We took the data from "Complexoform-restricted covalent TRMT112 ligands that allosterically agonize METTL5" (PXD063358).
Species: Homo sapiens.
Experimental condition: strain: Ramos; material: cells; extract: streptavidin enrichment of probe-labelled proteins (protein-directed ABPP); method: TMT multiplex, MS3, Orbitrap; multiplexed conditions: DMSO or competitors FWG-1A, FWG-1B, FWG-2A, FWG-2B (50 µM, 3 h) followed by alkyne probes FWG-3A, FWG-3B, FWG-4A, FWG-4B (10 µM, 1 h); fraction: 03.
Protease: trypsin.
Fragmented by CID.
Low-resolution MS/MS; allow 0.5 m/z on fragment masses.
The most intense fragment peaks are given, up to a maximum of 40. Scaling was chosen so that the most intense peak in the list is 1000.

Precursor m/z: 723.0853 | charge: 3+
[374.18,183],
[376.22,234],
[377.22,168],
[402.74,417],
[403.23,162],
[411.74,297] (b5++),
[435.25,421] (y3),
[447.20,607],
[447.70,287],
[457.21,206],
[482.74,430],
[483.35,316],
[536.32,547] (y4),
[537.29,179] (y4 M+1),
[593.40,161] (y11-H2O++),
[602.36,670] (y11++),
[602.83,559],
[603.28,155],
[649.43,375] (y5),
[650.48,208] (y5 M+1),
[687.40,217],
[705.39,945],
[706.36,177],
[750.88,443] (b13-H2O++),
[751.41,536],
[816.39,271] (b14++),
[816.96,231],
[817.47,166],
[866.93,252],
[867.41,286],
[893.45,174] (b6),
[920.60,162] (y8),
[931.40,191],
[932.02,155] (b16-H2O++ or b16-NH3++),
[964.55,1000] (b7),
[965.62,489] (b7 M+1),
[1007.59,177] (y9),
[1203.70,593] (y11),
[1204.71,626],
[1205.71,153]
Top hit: [TMTpro]-LM[Oxidation]VTGAAPVSATVLTFLR
Match probability: 90%
Modifications: a TMTpro tag on the N-terminus and oxidation on M2
Chemical formula: C92[13C]7H168N22[15N]2O27S
Bonds covered: 8 of 17
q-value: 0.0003
Source protein: Long-chain-fatty-acid--CoA ligase 1 (ACSL1, P33121)
Residues: 430-447
Species: Homo sapiens
Residues whose order the peaks leave open: L1-G5, P8-V9, A11-V13, F16-R18